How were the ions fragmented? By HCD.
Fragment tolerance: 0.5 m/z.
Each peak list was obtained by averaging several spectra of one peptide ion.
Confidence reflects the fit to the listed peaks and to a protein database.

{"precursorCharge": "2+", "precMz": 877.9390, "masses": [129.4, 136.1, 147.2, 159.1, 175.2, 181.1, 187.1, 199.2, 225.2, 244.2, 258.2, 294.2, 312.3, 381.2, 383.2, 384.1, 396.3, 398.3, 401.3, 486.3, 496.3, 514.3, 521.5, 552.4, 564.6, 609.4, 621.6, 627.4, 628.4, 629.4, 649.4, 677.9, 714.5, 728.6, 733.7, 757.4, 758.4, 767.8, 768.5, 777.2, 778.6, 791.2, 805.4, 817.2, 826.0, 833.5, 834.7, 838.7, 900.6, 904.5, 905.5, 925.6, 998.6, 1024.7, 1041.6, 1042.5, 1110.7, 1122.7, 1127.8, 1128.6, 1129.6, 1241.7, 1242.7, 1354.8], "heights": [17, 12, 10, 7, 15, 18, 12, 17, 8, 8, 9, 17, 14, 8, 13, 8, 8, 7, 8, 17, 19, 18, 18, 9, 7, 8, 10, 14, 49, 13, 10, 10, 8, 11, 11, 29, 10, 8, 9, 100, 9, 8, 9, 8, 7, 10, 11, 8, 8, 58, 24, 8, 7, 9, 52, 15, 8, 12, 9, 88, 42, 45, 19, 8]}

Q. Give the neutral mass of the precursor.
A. The calculation (m/z − 1.00728) × 2 returns 1753.863 Da.

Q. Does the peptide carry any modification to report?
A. No modification to report.

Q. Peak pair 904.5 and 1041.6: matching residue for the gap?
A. For a gap of 137.1, the match is histidine (H), with residue mass 137.1.

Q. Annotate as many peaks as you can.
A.
175.2 y1
628.4 y5
757.4 y6
904.5 y7
1041.6 y8
521.5 y8 2+
1128.6 y9
1241.7 y10
621.6 y10 2+
1354.8 y11
677.9 y11 2+
728.6 y12 2+
777.2 y13 2+
834.7 y14 2+
401.3 b4
514.3 b5
627.4 b6
714.5 b7
998.6 b9
791.2 b14 2+
383.2 b4-H2O
496.3 b5-H2O
609.4 b6-H2O
833.5 b8-H2O
486.3 a5
629.4 y5 isotope
758.4 y6 isotope
905.5 y7 isotope
1042.5 y8 isotope
1129.6 y9 isotope
1242.7 y10 isotope

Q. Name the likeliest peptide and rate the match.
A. SDPTLLSHFEPVQER
Match confidence: 0.99
Competing matches: none

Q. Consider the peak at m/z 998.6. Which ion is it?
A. m/z 998.6 represents b9, namely the first 9 residues (SDPTLLSHF), charge 1+.

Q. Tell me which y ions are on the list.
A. y1, y5, y6, y7, y8, y9, y10, y11, y12, y13 and y14.

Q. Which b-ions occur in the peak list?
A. b4, b5, b6, b7, b9 and b14.

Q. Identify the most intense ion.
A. The peak at m/z 777.2 comes from y13 2+, that is, the last 13 residues (PTLLSHFEPVQER), charge 2+.